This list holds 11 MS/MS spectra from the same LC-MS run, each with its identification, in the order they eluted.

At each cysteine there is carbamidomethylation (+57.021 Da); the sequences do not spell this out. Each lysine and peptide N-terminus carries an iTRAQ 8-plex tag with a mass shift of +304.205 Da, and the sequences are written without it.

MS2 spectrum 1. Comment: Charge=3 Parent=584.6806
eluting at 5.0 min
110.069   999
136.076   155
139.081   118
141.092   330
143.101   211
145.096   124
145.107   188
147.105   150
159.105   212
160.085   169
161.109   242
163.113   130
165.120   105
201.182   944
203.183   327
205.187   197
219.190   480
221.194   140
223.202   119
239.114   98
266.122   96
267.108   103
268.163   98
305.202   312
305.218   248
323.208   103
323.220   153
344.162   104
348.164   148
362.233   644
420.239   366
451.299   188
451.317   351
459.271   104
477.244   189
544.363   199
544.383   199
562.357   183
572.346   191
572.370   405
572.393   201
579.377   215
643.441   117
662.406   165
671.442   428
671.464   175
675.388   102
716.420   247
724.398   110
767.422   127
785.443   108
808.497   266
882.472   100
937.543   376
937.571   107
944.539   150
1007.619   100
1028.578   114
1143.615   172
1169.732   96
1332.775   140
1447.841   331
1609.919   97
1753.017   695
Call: GPIVHEVHQK (99%)
Backbone bonds with an ion: 7 of 9; Precursor neutral mass: 1751.020 Da
Fragment matches: y1 at 451.317, y2 at 579.377, y5 at 944.539, b1 at 362.233, b3 at 572.370, b4 at 671.442, b5 at 808.497, b6 at 937.543, a4 at 643.441, immonium H at 110.069

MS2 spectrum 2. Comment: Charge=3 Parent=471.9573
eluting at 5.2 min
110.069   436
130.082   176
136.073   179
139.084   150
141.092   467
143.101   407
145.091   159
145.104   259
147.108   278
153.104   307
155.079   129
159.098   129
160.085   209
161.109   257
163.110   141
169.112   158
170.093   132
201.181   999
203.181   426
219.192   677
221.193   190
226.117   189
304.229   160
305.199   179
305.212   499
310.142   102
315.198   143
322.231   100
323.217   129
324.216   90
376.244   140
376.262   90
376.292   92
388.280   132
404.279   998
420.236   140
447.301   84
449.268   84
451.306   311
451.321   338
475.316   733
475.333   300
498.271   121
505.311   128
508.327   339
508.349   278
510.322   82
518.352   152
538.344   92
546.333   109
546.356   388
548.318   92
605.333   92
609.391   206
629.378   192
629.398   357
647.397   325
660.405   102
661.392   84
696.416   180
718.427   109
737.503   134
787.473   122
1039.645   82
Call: VAATASTGK (99%)
Backbone bonds with an ion: 8 of 8; Precursor neutral mass: 1412.850 Da
Fragment matches: y1 at 451.321, y2 at 508.349, y3 at 609.391, y3++ at 305.199, y4 at 696.416, b1 at 404.279, b2 at 475.316, b3 at 546.356, b4 at 647.397, b5 at 718.427, b4-H2O at 629.398, b6-H2O at 787.473, a1 at 376.292, a3 at 518.352, tag ion at 305.212

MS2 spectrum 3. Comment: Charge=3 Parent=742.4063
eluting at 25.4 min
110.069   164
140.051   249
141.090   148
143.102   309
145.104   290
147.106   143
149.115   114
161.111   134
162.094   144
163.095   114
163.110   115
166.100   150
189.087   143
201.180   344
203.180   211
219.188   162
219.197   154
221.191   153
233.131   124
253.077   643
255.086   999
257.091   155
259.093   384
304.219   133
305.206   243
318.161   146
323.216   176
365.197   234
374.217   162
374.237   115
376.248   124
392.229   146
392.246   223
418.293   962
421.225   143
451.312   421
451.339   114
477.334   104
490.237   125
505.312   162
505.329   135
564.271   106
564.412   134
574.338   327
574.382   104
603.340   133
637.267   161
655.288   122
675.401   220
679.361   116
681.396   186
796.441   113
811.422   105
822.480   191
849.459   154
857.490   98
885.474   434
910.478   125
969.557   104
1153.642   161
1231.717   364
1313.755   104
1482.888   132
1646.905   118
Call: IPPPESM[+15.9949]PSFEEIK (90%)
Backbone bonds with an ion: 6 of 13; Precursor neutral mass: 2224.197 Da
Fragment matches: y1 at 451.312, y2 at 564.412, y4 at 822.480, y5 at 969.557, y7 at 1153.642, b1 at 418.293

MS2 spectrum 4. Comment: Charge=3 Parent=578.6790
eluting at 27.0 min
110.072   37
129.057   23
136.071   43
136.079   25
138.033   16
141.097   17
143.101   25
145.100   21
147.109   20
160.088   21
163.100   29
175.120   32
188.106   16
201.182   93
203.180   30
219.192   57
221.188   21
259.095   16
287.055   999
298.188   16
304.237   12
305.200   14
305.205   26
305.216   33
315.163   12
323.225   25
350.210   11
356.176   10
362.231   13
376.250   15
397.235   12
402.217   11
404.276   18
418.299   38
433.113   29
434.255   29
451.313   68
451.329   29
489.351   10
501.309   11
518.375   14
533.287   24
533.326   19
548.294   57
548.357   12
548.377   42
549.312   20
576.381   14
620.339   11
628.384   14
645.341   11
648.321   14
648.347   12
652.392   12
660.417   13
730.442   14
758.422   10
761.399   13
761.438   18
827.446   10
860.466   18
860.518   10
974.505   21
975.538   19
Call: ENPISEVLPK (90%)
Backbone bonds with an ion: 7 of 9; Precursor neutral mass: 1733.015 Da
Fragment matches: y1 at 451.313, y2 at 548.377, b1 at 434.255, b2 at 548.294, b3 at 645.341, b4 at 758.422, b6 at 974.505, b5-H2O at 827.446

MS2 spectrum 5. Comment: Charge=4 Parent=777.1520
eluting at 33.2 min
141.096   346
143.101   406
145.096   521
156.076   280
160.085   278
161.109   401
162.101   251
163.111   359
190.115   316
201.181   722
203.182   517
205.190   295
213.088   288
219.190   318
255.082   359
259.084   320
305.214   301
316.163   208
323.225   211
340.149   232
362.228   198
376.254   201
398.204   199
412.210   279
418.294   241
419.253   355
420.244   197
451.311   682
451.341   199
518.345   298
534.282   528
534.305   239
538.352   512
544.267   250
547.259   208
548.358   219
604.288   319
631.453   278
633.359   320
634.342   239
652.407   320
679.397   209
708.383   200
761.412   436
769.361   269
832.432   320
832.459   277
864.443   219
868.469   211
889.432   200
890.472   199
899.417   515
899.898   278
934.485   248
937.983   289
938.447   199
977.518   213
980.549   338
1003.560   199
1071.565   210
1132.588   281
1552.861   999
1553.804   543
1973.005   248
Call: NDVQAGENVTDFSLTSAALDTNSK (90%)
Backbone bonds with an ion: 9 of 23; Precursor neutral mass: 3104.579 Da
Fragment matches: y1 at 451.311, y2 at 538.352, y5 at 868.469, y15++ at 937.983, b1 at 419.253, b2 at 534.282, b3 at 633.359, b4 at 761.412, b5 at 832.459, tag ion at 305.214

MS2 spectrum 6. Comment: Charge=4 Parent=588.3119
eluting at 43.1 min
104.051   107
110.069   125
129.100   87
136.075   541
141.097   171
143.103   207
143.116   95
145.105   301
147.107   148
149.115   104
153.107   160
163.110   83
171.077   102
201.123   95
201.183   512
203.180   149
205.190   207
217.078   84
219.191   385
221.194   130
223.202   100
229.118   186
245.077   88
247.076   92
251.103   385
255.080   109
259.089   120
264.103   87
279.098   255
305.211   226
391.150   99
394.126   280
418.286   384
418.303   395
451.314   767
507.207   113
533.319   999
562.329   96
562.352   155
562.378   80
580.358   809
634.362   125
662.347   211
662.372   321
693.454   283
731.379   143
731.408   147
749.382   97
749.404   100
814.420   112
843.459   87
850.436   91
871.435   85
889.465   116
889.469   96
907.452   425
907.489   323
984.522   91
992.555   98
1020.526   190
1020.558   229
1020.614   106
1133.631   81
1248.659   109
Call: LDESTGLIDYDMLEK (99%)
Backbone bonds with an ion: 12 of 14; Precursor neutral mass: 2349.218 Da
Fragment matches: y1 at 451.314, y2 at 580.358, y3 at 693.454, b1 at 418.303, b2 at 533.319, b3 at 662.372, b4 at 749.404, b5 at 850.436, b6 at 907.452, b7 at 1020.558, b8 at 1133.631, b9 at 1248.659, y2-H2O at 562.352, b4-H2O at 731.379, b6-H2O at 889.465, a3 at 634.362, a7 at 992.555, internal ID-CO at 201.123, internal ID at 229.118, internal DE at 245.077, internal DM at 247.076, internal DY-CO at 251.103, internal DY at 279.098, internal DYD at 394.126, internal IDYD at 507.207, immonium M at 104.051, immonium Y at 136.075, tag ion at 305.211

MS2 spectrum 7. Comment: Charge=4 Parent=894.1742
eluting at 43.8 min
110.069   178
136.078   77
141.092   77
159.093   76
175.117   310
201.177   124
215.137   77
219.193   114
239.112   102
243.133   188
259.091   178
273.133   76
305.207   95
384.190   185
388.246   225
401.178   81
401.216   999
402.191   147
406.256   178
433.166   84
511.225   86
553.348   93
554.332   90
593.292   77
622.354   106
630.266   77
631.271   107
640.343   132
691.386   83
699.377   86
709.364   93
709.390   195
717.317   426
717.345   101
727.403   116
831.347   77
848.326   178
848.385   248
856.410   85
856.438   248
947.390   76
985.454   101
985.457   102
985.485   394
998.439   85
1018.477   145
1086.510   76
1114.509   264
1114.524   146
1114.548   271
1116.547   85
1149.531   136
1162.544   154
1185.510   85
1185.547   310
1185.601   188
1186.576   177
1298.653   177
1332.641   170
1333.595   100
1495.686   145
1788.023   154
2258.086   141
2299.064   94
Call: TFSSEEEAIELANDTHYGLGSAVMSNDPER (90%)
Backbone bonds with an ion: 14 of 29; Precursor neutral mass: 3572.668 Da
Fragment matches: y1 at 175.117, y3 at 401.216, y6 at 717.317, y9 at 1018.477, y13 at 1332.641, y14 at 1495.686, b1 at 406.256, b4 at 727.403, b5 at 856.438, b6 at 985.485, b7 at 1114.524, b8 at 1185.547, b9 at 1298.653, b18 at 2299.064, y3-NH3 at 384.190, b3-H2O at 622.354, b4-H2O at 709.390, internal TH at 239.112, internal IE at 243.133, immonium H at 110.069, immonium Y at 136.078

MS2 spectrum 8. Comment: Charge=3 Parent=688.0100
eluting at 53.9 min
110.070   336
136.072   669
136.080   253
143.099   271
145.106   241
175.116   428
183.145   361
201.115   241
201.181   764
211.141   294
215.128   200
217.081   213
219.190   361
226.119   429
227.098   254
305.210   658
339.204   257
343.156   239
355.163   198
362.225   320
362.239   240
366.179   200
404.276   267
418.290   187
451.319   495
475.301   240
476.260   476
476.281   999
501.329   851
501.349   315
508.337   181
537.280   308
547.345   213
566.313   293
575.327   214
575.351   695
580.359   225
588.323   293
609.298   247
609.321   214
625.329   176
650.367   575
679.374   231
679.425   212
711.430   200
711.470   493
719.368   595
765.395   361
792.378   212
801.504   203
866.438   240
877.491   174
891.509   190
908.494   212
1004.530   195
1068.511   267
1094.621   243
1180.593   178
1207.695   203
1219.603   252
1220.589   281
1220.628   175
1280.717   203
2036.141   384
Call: GPEMYISEEISAEFR (90%)
Backbone bonds with an ion: 7 of 14; Precursor neutral mass: 2061.008 Da
Fragment matches: y1 at 175.116, y3++ at 226.119, y5 at 609.298, y10 at 1180.593, b1 at 362.239, b3 at 588.323, b4 at 719.368, tag ion at 305.210

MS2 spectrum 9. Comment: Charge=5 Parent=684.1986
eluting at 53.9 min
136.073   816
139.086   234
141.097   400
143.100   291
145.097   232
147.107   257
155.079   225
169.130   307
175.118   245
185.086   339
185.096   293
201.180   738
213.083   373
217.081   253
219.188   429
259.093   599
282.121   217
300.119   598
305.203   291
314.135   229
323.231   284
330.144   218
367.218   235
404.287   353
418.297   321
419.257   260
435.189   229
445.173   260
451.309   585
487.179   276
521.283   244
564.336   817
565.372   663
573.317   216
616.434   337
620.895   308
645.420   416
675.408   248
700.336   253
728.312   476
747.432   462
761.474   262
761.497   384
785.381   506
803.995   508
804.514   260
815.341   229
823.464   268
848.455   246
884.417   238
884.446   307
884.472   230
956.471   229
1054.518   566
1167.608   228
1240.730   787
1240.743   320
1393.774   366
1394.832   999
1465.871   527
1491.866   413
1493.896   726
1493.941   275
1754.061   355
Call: KFENLPGVIFVLPDSYIDPVNK (90%)
Backbone bonds with an ion: 9 of 21; Precursor neutral mass: 3415.957 Da
Fragment matches: y1 at 451.309, y2 at 565.372, y4 at 761.474, b4++ at 564.336, b5 at 1240.743, b7 at 1394.832, b8 at 1493.896, b9++ at 803.995, b10 at 1754.061, y12-H2O++ at 823.464, internal PDS at 300.119, immonium Y at 136.073

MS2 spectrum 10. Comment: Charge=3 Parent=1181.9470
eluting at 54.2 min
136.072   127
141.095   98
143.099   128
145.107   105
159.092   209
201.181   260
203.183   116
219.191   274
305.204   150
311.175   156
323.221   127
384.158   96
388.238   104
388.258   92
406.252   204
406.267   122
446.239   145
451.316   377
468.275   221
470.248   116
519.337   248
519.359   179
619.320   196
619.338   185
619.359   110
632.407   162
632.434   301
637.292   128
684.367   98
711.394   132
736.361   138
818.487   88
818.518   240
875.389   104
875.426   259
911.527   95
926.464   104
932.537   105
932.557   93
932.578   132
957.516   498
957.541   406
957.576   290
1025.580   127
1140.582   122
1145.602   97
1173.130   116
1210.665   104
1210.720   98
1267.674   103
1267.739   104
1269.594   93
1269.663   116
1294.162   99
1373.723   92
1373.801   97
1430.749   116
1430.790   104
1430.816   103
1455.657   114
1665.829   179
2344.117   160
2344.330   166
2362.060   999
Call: QGEPLQPGVGYYVWPLWEDNGGLTLGHTR (90%)
Backbone bonds with an ion: 11 of 28; Precursor neutral mass: 3542.819 Da
Fragment matches: y4 at 470.248, y6 at 684.367, y11 at 1140.582, y12 at 1269.594, y15 at 1665.829, y16++ at 926.464, y23++ at 1294.162, b3 at 619.338, b6 at 957.541, b9 at 1210.665, b10 at 1267.674, b11 at 1430.749, immonium W at 159.092

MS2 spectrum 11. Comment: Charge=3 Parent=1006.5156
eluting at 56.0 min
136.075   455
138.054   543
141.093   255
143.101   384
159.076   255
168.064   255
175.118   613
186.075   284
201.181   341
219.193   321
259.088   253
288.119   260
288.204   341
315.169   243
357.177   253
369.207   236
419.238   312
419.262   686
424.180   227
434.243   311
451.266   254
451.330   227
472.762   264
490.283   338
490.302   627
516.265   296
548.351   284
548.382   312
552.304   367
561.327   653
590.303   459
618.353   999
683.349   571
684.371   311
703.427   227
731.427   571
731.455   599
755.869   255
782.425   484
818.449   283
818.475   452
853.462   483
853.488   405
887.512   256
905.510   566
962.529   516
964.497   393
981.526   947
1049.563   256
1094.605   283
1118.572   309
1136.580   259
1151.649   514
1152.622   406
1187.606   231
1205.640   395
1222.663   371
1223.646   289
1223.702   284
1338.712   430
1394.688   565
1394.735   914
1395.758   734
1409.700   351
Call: NAAGISSGSSSADTIGDAGLQAVMTYLR (99%)
Backbone bonds with an ion: 22 of 27; Precursor neutral mass: 3016.525 Da
Fragment matches: y1 at 175.118, y2 at 288.204, y3 at 451.266, y4 at 552.304, y5 at 683.349, y6 at 782.425, y7 at 853.462, y8 at 981.526, y9 at 1094.605, y11 at 1222.663, y13 at 1394.688, b1 at 419.262, b2 at 490.302, b3 at 561.327, b4 at 618.353, b5 at 731.427, b6 at 818.475, b7 at 905.510, b8 at 962.529, b9 at 1049.563, b10 at 1136.580, b13 at 1409.700, y3-NH3 at 434.243, y8-NH3 at 964.497, y11-NH3 at 1205.640, b10-H2O at 1118.572, internal SA at 159.076, internal ADT at 288.119, internal IGDA at 357.177, immonium Y at 136.075

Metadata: The biological source of the sample is Arachis hypogaea. Conditions of this sample: run type: fraction series; material: shell; extract: high-pH reversed-phase peptide fraction; itraq channels: mixed treatment conditions. Peptides were generated by digestion with trypsin. Spectra were acquired on TripleTOF 5600.